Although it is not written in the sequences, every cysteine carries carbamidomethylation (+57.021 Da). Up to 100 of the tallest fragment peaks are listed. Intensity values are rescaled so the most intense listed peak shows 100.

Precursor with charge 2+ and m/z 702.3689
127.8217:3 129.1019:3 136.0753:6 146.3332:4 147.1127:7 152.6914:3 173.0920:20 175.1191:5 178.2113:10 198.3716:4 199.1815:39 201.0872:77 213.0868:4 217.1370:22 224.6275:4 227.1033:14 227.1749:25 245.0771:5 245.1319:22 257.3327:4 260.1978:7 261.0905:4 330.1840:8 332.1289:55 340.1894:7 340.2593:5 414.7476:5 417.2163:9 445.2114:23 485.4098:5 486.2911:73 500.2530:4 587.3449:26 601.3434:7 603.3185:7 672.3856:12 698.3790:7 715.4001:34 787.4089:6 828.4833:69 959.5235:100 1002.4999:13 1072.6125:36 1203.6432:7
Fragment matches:
147.1127,y1+ +K
260.1978,y2+ +I
486.2911,y4+ +PE
587.3449,y5+ +T
715.4001,y6+ +Q
828.4833,y7+ +I
414.7476,y7++
959.5235,y8+ +M
1072.6125,y9+ +L
1203.6432,y10+ +M
201.0872,b2+ +AE
332.1289,b3+ +M
445.2114,b4+ +L
129.1019,y1-H2O+
698.3790,y6-NH3+
173.0920,a2+
417.2163,a4+
217.1370,ML-CO internal
227.1033,PE internal
245.1319,ML internal
261.0905,EM internal
340.1894,PEI internal
Candidate: AEMLMIQTPEIK (99%)
Mods: none
Elemental formula: C61H106N14O19S2
Calculated mass: 1402.7200 Da
Error: +2.3 ppm
Matched intensity: 77%
Cleavages seen: 9 of 11
Precursor neutral mass: 1402.723 Da

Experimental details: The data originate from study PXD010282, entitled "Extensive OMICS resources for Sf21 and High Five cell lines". Species in the dataset: Spodoptera frugiperda and Trichoplusia ni. Sample conditions: strain: High Five; material: cells; extract: tryptic peptides, high pH reversed-phase prefractionated; method: MaxQuant Andromeda peak list, HCD FTMS. Cleaved with trypsin. Peaks come from MaxQuant's processed lists, in which most multiply charged fragments are given as 1+.